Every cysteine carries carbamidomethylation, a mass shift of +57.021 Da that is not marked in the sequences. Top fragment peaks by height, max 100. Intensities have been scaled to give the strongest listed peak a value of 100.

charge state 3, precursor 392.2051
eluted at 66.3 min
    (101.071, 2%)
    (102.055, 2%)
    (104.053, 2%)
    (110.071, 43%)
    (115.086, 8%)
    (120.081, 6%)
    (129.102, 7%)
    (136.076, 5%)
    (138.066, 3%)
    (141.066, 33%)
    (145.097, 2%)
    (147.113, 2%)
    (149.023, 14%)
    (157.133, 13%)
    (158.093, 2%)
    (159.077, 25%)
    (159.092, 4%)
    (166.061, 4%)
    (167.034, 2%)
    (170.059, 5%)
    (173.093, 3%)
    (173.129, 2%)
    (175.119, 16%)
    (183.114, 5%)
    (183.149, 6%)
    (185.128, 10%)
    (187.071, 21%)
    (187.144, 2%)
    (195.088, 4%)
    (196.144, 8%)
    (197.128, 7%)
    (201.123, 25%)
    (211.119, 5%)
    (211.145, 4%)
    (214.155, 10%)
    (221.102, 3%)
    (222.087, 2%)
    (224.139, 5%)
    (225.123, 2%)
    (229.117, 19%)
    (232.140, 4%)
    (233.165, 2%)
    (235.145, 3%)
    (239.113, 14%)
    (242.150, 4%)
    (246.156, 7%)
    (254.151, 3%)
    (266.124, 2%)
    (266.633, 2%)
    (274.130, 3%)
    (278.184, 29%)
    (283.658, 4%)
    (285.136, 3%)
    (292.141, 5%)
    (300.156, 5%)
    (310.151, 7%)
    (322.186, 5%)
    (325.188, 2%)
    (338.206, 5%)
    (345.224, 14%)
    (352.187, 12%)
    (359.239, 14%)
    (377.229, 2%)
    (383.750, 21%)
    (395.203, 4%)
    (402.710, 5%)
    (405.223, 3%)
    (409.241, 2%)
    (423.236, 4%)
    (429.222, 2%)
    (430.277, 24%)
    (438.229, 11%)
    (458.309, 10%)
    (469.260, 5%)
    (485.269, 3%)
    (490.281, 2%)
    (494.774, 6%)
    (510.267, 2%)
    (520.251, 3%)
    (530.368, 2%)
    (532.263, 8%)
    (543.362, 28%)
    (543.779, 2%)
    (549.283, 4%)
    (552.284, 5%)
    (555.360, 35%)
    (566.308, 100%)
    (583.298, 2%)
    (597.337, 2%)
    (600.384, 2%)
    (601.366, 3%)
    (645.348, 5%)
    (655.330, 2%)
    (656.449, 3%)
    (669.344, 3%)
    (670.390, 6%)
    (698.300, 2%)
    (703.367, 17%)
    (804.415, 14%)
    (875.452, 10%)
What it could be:
* ADLATHPFFR [99%]
Mods: none | Cleavages seen: 9 of 9 | Residues whose order the peaks leave open: none
Peaks accounted for:
ion	m/z
imm(H)	110.071
imm(F)	120.081
y1-17	158.093
a2	159.077
y1	175.119
b2	187.071
y4^2+	283.658
internal ATH-18	292.141
b3	300.156
internal ATH	310.151
y2	322.186
y5^2+	352.187
y6^2+	402.710
internal LATH	423.236
y7-18^2+	429.222
y7^2+	438.229
y3	469.260
y8^2+	494.774
y4-17	549.283
y9^2+	552.284
y4	566.308
y5	703.367
y6	804.415
y7	875.452

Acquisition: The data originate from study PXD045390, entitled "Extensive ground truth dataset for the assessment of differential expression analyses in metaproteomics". Digestion enzyme: trypsin. Peptides were fragmented with HCD and the spectra were recorded on Orbitrap Exploris 480.